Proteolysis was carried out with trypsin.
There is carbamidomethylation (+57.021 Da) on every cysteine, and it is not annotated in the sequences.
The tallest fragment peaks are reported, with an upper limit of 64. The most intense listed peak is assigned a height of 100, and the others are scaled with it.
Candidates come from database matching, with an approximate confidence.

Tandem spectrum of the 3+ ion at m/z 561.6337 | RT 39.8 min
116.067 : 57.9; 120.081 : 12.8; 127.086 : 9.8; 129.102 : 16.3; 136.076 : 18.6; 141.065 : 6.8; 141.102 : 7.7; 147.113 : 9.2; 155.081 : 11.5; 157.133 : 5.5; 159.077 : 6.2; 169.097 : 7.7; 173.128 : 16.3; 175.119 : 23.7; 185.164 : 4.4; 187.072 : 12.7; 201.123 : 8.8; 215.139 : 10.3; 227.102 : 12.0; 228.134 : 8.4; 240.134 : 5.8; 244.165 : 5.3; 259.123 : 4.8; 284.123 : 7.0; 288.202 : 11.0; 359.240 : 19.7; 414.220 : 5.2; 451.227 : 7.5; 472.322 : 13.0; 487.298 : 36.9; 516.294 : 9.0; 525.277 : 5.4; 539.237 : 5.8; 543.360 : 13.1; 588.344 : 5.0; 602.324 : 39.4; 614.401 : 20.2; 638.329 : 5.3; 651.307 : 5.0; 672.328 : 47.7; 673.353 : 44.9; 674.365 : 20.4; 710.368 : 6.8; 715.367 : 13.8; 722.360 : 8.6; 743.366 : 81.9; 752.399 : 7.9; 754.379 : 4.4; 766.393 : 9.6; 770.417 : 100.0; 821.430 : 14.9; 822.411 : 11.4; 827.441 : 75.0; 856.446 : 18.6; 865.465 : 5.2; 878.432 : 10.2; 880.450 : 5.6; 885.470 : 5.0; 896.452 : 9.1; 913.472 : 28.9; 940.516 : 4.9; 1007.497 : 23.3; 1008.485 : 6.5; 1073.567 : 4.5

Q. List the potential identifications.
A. RDLGTEALGPADAQLR
Match confidence: firm

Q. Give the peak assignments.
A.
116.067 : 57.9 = ?; 120.081 : 12.8 = ?; 127.086 : 9.8 = internal GP-28; 129.102 : 16.3 = ?; 136.076 : 18.6 = ?; 141.065 : 6.8 = internal GT-18; 141.102 : 7.7 = internal PA-28; 147.113 : 9.2 = ?; 155.081 : 11.5 = internal GP; 157.133 : 5.5 = ?; 159.077 : 6.2 = internal GT; 169.097 : 7.7 = internal PA; 173.128 : 16.3 = ?; 175.119 : 23.7 = y(1); 185.164 : 4.4 = ?; 187.072 : 12.7 = internal AD; 201.123 : 8.8 = ?; 215.139 : 10.3 = ?; 227.102 : 12.0 = ?; 228.134 : 8.4 = ?; 240.134 : 5.8 = ?; 244.165 : 5.3 = ?; 259.123 : 4.8 = ?; 284.123 : 7.0 = internal PAD; 288.202 : 11.0 = y(2); 359.240 : 19.7 = ?; 414.220 : 5.2 = y(8)^2; 451.227 : 7.5 = ?; 472.322 : 13.0 = ?; 487.298 : 36.9 = y(4); 516.294 : 9.0 = ?; 525.277 : 5.4 = b(5)-18; 539.237 : 5.8 = ?; 543.360 : 13.1 = ?; 588.344 : 5.0 = ?; 602.324 : 39.4 = y(5); 614.401 : 20.2 = ?; 638.329 : 5.3 = ?; 651.307 : 5.0 = ?; 672.328 : 47.7 = b(6); 673.353 : 44.9 = y(6); 674.365 : 20.4 = ?; 710.368 : 6.8 = ?; 715.367 : 13.8 = a(7); 722.360 : 8.6 = ?; 743.366 : 81.9 = b(7); 752.399 : 7.9 = y(7)-18; 754.379 : 4.4 = ?; 766.393 : 9.6 = ?; 770.417 : 100.0 = y(7); 821.430 : 14.9 = ?; 822.411 : 11.4 = ?; 827.441 : 75.0 = y(8); 856.446 : 18.6 = b(8); 865.465 : 5.2 = ?; 878.432 : 10.2 = ?; 880.450 : 5.6 = ?; 885.470 : 5.0 = ?; 896.452 : 9.1 = b(9)-17; 913.472 : 28.9 = b(9); 940.516 : 4.9 = y(9); 1007.497 : 23.3 = ?; 1008.485 : 6.5 = ?; 1073.567 : 4.5 = ?

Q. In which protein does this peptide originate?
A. Amidohydrolase-related domain-containing protein (SMACR_05765, A0A8S8ZPP5), residues 126 to 141.

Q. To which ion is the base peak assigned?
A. The peak at m/z 770.417 is assigned to y(7), which represents the last 7 residues (PADAQLR), charge 1+.

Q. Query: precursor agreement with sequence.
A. Expected m/z 561.6322; deviation +2.7 ppm.